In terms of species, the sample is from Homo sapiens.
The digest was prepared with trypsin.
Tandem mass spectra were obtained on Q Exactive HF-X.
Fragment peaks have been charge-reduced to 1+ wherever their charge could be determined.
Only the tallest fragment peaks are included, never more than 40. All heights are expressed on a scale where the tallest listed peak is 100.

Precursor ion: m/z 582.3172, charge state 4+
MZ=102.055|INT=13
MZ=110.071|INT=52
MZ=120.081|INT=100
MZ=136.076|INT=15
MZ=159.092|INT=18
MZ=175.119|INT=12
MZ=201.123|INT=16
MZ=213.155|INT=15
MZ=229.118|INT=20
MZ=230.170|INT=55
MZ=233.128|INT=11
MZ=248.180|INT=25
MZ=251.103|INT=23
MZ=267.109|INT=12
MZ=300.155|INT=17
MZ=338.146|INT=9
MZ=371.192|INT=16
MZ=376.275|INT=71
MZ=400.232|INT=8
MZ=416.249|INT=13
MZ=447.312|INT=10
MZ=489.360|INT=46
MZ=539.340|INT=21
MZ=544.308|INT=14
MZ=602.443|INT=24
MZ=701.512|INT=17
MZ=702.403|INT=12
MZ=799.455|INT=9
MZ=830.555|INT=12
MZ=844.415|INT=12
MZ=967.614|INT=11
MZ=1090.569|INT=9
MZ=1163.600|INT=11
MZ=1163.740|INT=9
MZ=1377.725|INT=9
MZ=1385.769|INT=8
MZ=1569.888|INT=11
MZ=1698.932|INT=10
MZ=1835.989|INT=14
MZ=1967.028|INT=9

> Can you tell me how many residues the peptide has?
Residue count: 19.

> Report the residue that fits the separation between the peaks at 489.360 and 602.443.
Between the peaks lies a gap of 113.083, matching leucine or isoleucine (L/I), for which the residue mass is 113.084.

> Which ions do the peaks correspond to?
120.081 imm. F, 376.275 y1, 230.170 intact tag, 110.071 imm. H, 489.360 y2, 602.443 y3, 229.118 b2, 701.512 y4, 300.155 b3, 201.123 a2, 371.192 b4, 102.055 imm. E, 830.555 y5, 267.109 int. HE, 967.614 y6, 338.146 int. EAH

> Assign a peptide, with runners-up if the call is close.
VEAAVGEDLFQEAHEVILK(tmt)
Probability: 0.99

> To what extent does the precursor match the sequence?
Computed m/z 582.3178, giving -1.0 ppm error.

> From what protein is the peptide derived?
Glutathione S-transferase theta-1 (GSTT1, P30711), residues 198 to 216.